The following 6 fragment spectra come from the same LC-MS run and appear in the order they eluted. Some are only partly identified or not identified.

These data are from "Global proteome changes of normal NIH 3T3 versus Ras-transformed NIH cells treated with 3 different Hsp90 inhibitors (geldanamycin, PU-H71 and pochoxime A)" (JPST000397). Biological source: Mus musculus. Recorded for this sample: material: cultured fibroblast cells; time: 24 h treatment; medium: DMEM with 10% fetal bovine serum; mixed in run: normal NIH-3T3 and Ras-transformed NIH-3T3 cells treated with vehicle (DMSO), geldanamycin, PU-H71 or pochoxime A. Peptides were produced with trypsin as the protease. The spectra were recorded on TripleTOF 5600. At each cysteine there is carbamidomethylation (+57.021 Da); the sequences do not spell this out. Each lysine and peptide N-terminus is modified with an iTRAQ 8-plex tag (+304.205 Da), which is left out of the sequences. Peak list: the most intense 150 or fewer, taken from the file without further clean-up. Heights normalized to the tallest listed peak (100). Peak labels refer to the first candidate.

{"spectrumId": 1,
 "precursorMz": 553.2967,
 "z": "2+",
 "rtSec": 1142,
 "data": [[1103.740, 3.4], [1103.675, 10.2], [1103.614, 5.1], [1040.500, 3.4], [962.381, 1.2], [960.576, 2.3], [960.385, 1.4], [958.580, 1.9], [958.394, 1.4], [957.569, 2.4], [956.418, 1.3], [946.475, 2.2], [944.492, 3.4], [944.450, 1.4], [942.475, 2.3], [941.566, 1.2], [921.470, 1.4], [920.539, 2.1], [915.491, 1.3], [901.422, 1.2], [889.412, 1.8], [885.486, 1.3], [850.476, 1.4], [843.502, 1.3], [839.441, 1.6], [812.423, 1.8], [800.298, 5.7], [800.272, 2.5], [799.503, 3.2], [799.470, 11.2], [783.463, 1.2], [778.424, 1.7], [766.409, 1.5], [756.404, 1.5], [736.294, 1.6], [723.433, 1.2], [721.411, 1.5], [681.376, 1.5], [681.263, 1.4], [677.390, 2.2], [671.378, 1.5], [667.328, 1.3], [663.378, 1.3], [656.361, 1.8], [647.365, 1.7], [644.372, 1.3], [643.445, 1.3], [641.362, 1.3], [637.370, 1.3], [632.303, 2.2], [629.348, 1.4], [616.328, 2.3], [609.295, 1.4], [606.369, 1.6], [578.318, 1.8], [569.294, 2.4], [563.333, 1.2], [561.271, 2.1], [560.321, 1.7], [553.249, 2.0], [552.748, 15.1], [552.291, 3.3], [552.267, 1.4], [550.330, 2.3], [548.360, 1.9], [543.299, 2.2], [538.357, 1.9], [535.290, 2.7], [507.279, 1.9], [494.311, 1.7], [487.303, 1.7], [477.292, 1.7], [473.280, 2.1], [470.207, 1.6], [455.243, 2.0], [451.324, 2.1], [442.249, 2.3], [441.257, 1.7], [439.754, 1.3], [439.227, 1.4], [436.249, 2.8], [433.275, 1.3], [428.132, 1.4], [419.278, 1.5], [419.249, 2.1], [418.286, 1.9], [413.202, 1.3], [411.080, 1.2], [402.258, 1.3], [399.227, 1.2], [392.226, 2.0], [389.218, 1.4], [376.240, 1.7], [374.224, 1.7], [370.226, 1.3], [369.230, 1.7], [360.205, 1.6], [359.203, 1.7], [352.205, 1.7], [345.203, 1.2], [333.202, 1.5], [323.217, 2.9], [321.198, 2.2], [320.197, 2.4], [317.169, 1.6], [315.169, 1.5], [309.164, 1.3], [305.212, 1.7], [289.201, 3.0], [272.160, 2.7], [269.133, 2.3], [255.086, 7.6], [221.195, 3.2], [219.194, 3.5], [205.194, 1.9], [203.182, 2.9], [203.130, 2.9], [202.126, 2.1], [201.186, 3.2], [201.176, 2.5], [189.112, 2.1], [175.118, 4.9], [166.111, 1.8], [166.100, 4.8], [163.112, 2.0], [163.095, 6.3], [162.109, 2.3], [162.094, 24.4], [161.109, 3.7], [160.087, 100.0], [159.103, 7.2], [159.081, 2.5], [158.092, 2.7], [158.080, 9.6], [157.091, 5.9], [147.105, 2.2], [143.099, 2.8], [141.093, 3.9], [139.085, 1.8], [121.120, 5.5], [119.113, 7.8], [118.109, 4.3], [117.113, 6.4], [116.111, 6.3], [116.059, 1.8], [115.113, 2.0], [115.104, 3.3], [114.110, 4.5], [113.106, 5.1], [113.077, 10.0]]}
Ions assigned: none made
Putative peptide: unassigned

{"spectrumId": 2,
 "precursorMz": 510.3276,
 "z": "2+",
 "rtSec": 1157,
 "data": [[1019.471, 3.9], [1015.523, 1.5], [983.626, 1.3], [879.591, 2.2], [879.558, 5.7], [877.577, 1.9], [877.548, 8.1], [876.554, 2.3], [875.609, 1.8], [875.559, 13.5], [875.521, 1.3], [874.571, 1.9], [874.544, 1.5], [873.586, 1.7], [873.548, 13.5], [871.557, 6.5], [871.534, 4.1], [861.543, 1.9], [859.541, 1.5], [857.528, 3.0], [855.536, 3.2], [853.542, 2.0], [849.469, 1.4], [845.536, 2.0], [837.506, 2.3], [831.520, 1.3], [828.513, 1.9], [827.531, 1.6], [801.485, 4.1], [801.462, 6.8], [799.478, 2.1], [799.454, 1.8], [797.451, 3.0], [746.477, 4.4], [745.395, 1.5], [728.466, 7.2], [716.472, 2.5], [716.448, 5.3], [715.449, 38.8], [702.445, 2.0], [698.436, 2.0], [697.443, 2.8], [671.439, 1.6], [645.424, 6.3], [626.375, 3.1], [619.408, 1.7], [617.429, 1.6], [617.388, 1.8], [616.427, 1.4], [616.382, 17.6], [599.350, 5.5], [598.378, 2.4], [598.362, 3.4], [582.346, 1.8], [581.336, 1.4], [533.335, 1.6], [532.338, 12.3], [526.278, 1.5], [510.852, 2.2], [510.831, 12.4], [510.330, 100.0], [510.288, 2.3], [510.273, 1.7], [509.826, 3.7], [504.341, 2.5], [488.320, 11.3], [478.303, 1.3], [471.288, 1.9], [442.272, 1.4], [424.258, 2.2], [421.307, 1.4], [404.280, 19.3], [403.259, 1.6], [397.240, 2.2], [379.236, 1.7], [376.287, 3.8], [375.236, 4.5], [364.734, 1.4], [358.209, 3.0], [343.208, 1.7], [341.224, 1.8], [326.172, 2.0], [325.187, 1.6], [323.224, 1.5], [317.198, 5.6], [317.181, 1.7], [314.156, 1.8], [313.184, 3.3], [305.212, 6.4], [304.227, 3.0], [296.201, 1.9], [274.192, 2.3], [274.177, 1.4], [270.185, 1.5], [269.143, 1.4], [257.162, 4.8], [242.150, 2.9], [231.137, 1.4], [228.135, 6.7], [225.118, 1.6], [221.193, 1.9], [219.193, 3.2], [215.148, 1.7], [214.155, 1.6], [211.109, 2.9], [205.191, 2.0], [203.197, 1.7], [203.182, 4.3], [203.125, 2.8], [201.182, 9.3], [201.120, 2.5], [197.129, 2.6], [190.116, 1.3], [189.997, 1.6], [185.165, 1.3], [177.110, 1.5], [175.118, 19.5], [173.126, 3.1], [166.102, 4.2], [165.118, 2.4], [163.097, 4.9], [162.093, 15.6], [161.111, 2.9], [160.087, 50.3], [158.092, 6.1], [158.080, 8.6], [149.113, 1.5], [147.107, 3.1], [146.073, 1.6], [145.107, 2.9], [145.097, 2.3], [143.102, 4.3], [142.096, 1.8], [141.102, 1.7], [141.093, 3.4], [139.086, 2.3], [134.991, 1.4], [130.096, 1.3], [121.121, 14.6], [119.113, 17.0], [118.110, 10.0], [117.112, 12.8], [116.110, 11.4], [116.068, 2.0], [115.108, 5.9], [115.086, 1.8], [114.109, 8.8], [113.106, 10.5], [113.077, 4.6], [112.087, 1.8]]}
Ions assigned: none made
Putative peptide: no reliable match

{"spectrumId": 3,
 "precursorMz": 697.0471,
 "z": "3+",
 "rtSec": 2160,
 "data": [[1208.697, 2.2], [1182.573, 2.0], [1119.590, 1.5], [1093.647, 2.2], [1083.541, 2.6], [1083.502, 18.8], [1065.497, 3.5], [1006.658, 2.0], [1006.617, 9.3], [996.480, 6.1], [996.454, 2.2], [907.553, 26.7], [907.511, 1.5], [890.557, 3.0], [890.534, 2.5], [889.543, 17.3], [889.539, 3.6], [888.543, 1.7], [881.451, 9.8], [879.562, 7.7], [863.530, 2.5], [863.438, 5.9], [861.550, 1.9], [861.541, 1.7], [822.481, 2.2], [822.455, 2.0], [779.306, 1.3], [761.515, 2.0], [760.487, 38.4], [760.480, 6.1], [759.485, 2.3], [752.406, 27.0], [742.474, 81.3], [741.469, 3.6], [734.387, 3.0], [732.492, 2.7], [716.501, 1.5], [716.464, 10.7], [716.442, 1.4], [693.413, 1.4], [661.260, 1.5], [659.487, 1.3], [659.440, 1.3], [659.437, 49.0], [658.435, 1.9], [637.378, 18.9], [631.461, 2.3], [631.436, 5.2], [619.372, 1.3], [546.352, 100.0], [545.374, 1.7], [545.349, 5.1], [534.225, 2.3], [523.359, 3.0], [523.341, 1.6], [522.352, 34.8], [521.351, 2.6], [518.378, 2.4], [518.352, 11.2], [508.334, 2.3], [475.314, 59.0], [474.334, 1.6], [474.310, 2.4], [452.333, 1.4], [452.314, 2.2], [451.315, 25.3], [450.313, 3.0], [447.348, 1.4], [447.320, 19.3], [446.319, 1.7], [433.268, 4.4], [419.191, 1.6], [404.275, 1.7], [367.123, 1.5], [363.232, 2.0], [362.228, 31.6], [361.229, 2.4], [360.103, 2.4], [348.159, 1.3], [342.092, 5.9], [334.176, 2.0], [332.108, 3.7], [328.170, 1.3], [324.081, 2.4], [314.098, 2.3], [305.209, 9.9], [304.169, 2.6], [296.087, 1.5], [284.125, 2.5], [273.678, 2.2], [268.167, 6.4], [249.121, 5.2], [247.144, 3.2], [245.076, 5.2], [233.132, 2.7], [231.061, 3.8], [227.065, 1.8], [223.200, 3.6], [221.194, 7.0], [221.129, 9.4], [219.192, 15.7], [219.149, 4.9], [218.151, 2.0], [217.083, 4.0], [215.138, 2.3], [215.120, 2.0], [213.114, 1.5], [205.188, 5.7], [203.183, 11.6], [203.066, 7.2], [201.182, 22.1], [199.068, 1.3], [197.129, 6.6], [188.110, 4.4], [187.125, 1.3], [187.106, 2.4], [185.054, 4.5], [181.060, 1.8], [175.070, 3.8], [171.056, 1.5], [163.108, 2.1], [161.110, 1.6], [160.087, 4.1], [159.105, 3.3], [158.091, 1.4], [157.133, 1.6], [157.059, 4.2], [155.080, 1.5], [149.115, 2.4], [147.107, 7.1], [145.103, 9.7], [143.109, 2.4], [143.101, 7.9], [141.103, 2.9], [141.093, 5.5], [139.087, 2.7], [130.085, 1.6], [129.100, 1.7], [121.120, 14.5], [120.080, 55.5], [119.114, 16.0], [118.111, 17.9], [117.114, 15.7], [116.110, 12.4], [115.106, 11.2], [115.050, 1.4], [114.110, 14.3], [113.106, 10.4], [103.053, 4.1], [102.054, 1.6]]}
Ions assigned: 451.32 = y1 +K, 522.35 = y2 +A, 637.38 = y3 +D, 362.23 = b1 +G, 475.31 = b2 +L, 546.35 = b3 +A, 659.44 = b4 +I, 760.49 = b5 +T, 907.55 = b6 +F, 1006.62 = b7 +V, 1093.65 = b8 +S, 619.37 = y3-H2O, 734.39 = y4-NH3, 863.44 = y5-NH3, 1065.50 = y7-NH3, 742.47 = b5-H2O, 889.54 = b6-H2O, 447.32 = a2, 518.35 = a3, 631.44 = a4, 732.49 = a5, 175.07 = SD-CO internal, 185.05 = SD-H2O internal, 187.11 = VS internal, 197.13 = IT-H2O internal, 203.07 = SD internal, 215.14 = IT internal, 217.08 = DE-CO internal, 219.15 = FV-CO internal, 221.13 = TF-CO internal, 227.07 = DE-H2O internal, 245.08 = DE internal, 247.14 = FV internal, 249.12 = TF internal, 314.10 = SDE-H2O internal, 332.11 = SDE internal, 334.18 = FVS internal, 102.05 = immonium E, 305.21 = whole tag, 113.11 = reporter ion, 114.11 = reporter ion, 115.11 = reporter ion, 116.11 = reporter ion, 117.11 = reporter ion, 118.11 = reporter ion, 119.11 = reporter ion, 121.12 = reporter ion, 363.23 = b1 isotope, 452.31 = y1 isotope, 523.36 = y2 isotope
Putative peptide: GLAITFVSDENDAK with an M+1 precursor [highly likely]
Elemental formula: C78[13C]14H150N22[15N]2O30
Monoisotopic mass: 2087.1360 Da
Share of listed intensity explained: 64%
Order not shown by the fragments: D9-N11

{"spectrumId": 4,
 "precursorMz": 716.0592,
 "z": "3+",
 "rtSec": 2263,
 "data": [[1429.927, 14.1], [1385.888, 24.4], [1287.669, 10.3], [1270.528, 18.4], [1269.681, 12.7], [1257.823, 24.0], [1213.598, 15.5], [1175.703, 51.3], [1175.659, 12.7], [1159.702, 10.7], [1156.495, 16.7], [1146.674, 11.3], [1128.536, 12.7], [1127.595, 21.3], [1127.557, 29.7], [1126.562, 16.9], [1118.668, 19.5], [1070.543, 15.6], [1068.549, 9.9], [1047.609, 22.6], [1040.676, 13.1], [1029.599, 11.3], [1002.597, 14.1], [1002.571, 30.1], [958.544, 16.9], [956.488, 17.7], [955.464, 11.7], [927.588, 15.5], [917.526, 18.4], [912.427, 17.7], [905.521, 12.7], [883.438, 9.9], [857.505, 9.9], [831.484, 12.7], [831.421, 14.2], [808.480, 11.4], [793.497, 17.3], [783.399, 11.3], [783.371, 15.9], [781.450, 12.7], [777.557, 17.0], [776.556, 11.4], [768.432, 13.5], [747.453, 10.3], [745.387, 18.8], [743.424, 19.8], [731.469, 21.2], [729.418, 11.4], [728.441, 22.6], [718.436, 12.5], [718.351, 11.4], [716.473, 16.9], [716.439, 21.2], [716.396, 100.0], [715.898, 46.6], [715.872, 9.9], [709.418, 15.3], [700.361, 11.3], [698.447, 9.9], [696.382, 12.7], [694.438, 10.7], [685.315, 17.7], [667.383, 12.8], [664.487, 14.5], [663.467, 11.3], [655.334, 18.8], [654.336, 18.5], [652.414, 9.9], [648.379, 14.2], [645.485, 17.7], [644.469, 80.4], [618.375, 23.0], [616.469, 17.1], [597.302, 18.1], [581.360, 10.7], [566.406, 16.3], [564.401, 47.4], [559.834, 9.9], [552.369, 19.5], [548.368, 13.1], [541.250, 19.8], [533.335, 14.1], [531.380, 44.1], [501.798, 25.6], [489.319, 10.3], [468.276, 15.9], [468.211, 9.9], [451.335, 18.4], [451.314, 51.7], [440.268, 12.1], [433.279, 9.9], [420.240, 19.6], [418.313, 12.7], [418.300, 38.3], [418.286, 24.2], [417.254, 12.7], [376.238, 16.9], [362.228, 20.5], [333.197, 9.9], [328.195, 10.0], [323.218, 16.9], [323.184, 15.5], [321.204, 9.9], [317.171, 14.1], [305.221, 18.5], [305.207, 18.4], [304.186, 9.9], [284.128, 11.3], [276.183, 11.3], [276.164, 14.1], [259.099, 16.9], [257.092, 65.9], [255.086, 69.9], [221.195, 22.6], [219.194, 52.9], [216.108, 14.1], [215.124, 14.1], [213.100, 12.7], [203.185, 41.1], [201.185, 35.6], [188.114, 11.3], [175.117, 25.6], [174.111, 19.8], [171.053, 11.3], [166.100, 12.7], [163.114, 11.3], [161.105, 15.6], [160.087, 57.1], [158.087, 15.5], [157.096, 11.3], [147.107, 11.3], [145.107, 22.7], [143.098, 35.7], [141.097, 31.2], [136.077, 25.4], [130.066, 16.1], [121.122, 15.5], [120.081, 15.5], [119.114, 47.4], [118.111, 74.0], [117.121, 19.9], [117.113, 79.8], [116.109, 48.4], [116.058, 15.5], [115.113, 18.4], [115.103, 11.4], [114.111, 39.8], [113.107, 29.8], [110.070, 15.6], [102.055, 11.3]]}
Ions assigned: none made
Putative peptide: none found

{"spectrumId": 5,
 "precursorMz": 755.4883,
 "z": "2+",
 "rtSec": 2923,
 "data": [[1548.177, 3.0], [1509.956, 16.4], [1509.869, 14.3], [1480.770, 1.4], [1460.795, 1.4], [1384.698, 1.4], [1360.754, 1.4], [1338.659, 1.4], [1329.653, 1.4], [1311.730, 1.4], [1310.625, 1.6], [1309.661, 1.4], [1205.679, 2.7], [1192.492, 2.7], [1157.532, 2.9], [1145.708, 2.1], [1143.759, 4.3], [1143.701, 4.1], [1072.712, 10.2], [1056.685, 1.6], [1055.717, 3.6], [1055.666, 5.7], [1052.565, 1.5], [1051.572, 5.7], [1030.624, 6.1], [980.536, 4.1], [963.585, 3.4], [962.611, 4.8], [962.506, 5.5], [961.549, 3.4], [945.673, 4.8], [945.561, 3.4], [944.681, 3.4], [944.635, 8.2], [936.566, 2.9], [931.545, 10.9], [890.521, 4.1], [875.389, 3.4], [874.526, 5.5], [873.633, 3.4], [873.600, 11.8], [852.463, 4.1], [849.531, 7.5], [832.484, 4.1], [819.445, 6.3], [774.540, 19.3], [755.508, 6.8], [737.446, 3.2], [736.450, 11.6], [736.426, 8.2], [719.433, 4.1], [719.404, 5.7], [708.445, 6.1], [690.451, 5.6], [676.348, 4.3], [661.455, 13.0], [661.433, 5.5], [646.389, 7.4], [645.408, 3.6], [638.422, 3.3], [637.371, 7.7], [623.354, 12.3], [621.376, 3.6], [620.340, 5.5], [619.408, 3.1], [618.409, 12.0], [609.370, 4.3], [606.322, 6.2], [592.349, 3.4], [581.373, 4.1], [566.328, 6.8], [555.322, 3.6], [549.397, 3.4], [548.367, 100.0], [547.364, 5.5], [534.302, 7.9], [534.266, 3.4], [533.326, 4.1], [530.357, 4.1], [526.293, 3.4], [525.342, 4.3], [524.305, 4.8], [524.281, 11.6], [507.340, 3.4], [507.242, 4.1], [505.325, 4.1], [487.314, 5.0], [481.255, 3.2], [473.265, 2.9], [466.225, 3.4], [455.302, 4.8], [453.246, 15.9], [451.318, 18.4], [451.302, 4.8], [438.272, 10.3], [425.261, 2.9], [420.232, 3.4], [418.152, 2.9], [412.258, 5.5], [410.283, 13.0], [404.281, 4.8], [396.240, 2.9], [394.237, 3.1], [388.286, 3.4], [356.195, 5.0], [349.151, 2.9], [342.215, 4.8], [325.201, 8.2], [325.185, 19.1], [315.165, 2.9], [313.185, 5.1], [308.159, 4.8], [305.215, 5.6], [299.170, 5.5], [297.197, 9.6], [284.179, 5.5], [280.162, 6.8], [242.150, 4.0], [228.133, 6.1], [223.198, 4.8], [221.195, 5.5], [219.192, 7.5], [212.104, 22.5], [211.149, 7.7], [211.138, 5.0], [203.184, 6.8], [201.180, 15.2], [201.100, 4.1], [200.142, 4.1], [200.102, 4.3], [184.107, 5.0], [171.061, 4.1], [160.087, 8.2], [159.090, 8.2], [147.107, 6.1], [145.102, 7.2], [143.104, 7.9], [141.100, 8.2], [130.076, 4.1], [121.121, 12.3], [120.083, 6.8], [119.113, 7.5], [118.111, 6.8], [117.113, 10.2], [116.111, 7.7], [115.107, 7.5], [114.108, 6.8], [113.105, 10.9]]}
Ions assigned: none made
Putative peptide: no reliable match

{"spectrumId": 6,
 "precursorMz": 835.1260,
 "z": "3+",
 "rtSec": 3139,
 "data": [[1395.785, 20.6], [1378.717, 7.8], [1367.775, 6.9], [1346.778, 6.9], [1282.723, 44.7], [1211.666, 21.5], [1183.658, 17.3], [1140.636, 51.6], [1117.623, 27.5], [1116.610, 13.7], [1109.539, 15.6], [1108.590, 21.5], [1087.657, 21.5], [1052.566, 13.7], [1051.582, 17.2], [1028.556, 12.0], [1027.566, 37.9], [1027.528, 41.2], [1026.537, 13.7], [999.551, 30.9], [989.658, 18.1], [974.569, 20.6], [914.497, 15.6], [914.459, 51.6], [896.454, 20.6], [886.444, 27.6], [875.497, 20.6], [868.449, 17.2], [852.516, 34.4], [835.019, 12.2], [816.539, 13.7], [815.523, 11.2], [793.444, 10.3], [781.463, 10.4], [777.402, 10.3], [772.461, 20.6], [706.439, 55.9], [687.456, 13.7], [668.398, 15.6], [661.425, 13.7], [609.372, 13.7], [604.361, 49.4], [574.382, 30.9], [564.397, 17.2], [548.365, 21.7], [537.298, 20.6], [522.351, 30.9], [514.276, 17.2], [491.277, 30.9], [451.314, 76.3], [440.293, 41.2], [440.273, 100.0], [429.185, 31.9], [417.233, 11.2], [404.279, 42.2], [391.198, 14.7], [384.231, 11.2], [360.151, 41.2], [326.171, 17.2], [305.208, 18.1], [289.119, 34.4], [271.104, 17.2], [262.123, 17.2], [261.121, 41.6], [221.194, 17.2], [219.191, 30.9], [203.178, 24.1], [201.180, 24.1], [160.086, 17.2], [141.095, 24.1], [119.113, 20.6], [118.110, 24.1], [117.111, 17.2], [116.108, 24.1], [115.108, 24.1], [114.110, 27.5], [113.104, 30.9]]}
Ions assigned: none made
Putative peptide: unassigned